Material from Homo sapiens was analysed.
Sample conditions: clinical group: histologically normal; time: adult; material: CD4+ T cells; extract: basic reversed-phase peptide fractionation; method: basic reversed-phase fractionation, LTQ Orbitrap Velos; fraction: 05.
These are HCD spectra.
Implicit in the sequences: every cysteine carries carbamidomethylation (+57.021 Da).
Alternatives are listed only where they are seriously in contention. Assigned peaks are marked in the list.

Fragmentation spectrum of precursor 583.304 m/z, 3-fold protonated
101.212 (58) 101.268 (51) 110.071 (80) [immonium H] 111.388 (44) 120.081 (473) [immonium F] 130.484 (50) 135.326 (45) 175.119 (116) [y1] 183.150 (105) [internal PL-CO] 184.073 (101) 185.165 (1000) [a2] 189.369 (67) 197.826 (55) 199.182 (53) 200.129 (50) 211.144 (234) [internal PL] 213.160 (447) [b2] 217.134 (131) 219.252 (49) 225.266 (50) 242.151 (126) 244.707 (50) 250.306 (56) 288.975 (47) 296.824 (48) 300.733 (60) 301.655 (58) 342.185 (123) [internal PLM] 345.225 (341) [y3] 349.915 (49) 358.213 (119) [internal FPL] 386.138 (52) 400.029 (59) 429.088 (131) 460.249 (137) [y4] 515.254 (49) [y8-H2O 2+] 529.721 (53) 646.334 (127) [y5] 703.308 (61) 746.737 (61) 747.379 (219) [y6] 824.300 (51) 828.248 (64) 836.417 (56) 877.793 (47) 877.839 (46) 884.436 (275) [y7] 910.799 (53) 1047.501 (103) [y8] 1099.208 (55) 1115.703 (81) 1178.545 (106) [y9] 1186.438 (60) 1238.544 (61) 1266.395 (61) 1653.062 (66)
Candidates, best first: {"LVFPLMYHTWN(deam)GIR": "confident"}
Monoisotopic mass: 1746.8916 Da | Share of listed intensity explained: 63% | Bonds covered: 9 of 13 | Species: Homo sapiens | Measured neutral mass: 1746.890 Da